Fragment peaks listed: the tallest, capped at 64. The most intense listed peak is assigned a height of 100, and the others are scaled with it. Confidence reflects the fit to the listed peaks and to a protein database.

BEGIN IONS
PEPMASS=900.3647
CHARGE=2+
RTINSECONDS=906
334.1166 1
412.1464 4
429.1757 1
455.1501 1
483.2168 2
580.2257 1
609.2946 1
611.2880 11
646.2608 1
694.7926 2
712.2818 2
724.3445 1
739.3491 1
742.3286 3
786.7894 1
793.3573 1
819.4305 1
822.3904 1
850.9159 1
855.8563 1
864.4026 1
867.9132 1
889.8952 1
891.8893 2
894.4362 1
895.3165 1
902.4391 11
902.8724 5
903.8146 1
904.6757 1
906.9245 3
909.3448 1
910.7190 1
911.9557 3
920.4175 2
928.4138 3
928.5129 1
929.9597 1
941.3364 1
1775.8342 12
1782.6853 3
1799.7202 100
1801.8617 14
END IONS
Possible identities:
  [Gln->pyro-Glu]-QNDAVNSC[Carbamidomethyl]WMPDSHR (fairly confident, 90%)
Bonds covered: 5 of 14 | Neutral mass: 1798.715 Da | Stretches of unproven order: Q1-A4, V5-S7, P11-R15
What each peak is: {"611.29": "y5", "742.33": "y6", "928.41": "y7", "694.79": "y11++", "412.15": "b4", "712.28": "b7", "1799.72": "prec"}

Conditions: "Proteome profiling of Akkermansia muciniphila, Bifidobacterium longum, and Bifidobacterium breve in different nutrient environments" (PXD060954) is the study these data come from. Species sampled: Akkermansia muciniphila ATCC BAA-835. Recorded for this sample: strain: ATCC BAA-835; treatment: monoculture; medium: BHI base medium; material: cell pellet; time: 24 h. enzyme=trypsin. The peptides were measured on timsTOF Pro.